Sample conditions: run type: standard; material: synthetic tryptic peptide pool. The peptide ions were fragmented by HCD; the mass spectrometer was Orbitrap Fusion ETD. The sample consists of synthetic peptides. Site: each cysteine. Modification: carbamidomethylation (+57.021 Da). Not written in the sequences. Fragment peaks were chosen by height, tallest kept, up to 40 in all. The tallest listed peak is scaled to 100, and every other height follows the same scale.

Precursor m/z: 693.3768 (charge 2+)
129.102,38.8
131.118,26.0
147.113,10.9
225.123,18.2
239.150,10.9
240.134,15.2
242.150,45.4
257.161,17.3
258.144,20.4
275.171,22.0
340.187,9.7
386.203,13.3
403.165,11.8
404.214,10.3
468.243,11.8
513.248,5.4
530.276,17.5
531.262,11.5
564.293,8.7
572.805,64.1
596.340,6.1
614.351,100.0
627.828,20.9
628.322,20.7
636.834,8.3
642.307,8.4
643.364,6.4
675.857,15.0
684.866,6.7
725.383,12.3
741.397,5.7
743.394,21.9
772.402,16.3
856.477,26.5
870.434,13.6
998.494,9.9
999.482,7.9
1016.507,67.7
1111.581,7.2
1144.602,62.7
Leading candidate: LQKCLEPLEQK
Reliability: 99%
Formula: C60H104N16O19S; Theoretical neutral mass: 1384.7384 Da; Error: +0.4 ppm; Share of listed intensity explained: 89%; Backbone bonds with an ion: 9 of 10; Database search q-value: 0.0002
Peak assignments: y1 (147.113) | y2 (275.171) | y3 (404.214) | y5 (614.351) | y6 (743.394) | y7 (856.477) | y8 (1016.507) | y9 (1144.602) | y9^2 (572.805) | y10^2 (636.834) | b2 (242.150) | b4 (530.276) | b5 (643.364) | b6 (772.402) | b9 (1111.581) | y1-H2O (129.102) | y2-H2O (257.161) | y2-NH3 (258.144) | y3-H2O (386.203) | y5-H2O (596.340) | y6-H2O (725.383) | y8-H2O (998.494) | y8-NH3 (999.482) | y9-NH3^2 (564.293) | y10-H2O^2 (627.828) | y10-NH3^2 (628.322) | b2-NH3 (225.123) | b4-NH3 (513.248) | p-NH3^2 (684.866) | internal LEP (340.187) | internal CLE (403.165) | internal PLEQ (468.243) | internal KCLE (531.262)